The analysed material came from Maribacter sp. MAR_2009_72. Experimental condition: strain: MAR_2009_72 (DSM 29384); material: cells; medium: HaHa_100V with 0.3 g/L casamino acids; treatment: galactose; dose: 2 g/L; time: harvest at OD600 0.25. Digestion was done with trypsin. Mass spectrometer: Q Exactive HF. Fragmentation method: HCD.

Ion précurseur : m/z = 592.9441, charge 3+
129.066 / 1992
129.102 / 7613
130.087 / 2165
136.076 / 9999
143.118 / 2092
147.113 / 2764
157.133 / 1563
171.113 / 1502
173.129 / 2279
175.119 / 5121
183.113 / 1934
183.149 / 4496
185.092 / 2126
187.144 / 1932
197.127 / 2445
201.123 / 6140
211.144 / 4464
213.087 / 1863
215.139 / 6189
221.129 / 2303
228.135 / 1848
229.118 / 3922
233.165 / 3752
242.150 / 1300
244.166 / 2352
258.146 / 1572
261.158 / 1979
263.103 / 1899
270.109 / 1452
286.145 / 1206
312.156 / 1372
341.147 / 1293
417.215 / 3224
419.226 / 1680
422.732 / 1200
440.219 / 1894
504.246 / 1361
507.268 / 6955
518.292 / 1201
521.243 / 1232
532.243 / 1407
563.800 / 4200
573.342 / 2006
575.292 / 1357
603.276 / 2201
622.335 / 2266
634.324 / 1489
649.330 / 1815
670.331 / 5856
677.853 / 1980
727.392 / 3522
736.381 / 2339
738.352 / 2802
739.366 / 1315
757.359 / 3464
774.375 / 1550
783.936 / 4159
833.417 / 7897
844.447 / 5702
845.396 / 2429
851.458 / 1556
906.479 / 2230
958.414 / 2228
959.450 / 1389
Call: AGETVFDVNSSYGFQR [90%]
Elemental formula: C78H113N21O27
Monoisotopic mass: 1775.8115 Da
Mass error: -0.6 ppm
Explained intensity: 20%
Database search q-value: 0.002
Observed mass: 1775.810 Da
Residues whose order the peaks leave open: A1-G2, E3-S10, G13-Q15
Annotation:
y(1)	175.119
y(4)	507.268
y(5)	670.331
y(6)	757.359
b(2)	129.066
b(4)-H2O	341.147
b(5)-H2O	440.219
Imm-Y	136.076